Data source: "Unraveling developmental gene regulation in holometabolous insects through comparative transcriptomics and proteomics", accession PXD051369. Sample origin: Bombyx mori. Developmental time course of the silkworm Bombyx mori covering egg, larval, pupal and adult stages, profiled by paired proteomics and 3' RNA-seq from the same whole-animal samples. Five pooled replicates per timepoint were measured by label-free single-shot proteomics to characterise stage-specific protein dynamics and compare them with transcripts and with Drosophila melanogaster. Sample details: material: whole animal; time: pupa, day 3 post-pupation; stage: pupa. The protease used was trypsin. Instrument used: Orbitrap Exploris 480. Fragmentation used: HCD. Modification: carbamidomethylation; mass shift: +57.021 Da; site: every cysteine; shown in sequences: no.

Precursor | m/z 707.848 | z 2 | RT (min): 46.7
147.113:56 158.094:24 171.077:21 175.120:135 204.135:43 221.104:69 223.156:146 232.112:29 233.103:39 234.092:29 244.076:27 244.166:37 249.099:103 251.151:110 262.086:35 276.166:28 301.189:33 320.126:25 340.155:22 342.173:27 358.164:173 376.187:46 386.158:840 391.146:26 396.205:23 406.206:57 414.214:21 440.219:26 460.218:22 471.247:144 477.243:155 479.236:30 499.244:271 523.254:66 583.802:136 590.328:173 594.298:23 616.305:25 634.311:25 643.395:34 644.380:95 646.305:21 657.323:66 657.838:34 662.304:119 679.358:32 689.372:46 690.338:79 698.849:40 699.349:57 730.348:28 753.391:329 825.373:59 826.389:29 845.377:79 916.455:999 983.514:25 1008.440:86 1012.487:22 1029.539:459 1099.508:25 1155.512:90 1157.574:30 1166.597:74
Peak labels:
* 175.120 = y1
* 406.206 = y4
* 477.243 = y5
* 590.328 = y6
* 753.391 = y7
* 916.455 = y8
* 1029.539 = y9
* 1166.597 = y10
* 583.802 = y10^2
* 249.099 = b2
* 386.158 = b3
* 499.244 = b4
* 662.304 = b5
* 825.373 = b6
* 158.094 = y1-NH3
* 460.218 = y5-NH3
* 221.104 = a2
* 358.164 = a3
* 471.247 = a4
* 634.311 = a5
* 698.849 = precursor-H2O^2
* 223.156 = HI-CO internal
* 251.151 = HI internal
* 414.214 = HIY internal
* 440.219 = IYY internal
* 699.349 = precursor-H2O^2 isotope
Ranked matches:
1) [Gln->pyro-Glu]-QHHIYYIAGSSR (confidence 0.99)
Modifications: cyclisation to pyroglutamate on the N-terminus
Calculated monoisotopic mass: 1413.6789 Da
Matched intensity: 76%
Protein match: Endoplasmin-like protein (101743498, H9U396)
Order taken from the database: Q1-H2, G9-S11
Probably co-isolated: CTFYDNTEGGPR (2+, m/z 708.80): b2 262.086, y6 616.305, y7 730.348, y8 845.377, y9 1008.440, y10 1155.512